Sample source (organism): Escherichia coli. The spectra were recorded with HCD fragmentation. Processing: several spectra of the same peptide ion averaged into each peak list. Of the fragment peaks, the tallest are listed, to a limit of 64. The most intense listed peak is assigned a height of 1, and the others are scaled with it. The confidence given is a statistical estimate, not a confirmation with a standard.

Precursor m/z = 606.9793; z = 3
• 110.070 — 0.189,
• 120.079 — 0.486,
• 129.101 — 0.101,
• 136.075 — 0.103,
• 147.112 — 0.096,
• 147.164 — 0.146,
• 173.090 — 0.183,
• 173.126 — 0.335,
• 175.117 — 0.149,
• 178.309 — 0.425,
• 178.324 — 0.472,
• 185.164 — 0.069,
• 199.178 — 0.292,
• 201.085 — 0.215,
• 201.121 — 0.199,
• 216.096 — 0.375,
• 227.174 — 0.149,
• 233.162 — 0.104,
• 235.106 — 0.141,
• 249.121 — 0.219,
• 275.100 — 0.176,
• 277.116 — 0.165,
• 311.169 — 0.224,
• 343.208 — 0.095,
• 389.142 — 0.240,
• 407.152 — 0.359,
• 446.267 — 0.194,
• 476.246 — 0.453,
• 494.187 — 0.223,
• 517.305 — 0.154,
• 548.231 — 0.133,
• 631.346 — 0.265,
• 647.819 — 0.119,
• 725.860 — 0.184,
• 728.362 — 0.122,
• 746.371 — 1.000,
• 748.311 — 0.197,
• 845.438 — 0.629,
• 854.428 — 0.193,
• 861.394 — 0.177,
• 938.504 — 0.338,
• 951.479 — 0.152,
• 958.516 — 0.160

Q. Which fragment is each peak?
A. 175.12 (y1) | 446.27 (y4) | 517.31 (y5) | 631.35 (y6) | 746.37 (y7) | 845.44 (y8) | 958.52 (y9) | 201.09 (b2) | 748.31 (b7) | 861.39 (b8) | 728.36 (y7-H2O) | 173.09 (a2) | 120.08 (imm(F))

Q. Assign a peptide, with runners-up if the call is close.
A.
1. AEFGEVDILVN(+0.98)NAGITR [0.95]

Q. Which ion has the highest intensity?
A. mz=746.371; ion=y7; description=the last 7 residues (NNAGITR), charge 1+

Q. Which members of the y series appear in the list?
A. y1, y4, y5, y6, y7, y8 and y9.

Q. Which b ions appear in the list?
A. b2, b7 and b8.